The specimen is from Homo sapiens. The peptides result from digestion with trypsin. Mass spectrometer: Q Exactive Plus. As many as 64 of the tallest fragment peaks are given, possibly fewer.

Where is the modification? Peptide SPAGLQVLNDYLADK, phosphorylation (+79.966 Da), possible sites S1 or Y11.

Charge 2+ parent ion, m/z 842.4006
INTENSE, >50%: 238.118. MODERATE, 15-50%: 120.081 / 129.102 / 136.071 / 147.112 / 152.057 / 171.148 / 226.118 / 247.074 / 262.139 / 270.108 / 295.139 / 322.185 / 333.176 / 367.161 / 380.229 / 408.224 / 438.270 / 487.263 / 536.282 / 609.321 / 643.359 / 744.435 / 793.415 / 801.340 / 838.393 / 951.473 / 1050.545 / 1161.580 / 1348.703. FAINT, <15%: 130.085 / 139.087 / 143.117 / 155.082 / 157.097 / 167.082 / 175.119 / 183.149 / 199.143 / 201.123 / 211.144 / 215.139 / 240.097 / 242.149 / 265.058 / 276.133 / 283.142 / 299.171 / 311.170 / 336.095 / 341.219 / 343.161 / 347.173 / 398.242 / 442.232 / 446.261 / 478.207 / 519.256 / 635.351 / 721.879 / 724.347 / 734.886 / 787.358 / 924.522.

The position is S1, as in S[Phospho]PAGLQVLNDYLADK. What is seen for y(8) at 951.473, y(9) at 1050.545 and y(12) at 1348.703 fits S1 and does not fit Y11.

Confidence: 0.99
Annotation: 238.118 = b(3)-H3PO4, 951.473 = y(8), 1348.703 = y(12), 1050.545 = y(9), 793.415 = prec-H3PO4 2+, 408.224 = b(5)-H3PO4, 295.139 = b(4)-H3PO4, 609.321 = y(5), 129.102 = y(1)-H2O, 838.393 = y(7), 147.112 = y(1), 333.176 = y(3), 1161.580 = y(10)-NH3, 226.118 = internal PAG, 536.282 = b(6)-H3PO4, 262.139 = y(2), 265.058 = b(2), 336.095 = b(3), 446.261 = y(4), 635.351 = b(7)-H3PO4, 167.082 = b(2)-H3PO4, 242.149 = internal LQ, 130.085 = y(1)-NH3, 724.347 = y(6), 343.161 = internal LND, 299.171 = internal GLQ, 398.242 = internal GLQV, 341.219 = internal LQV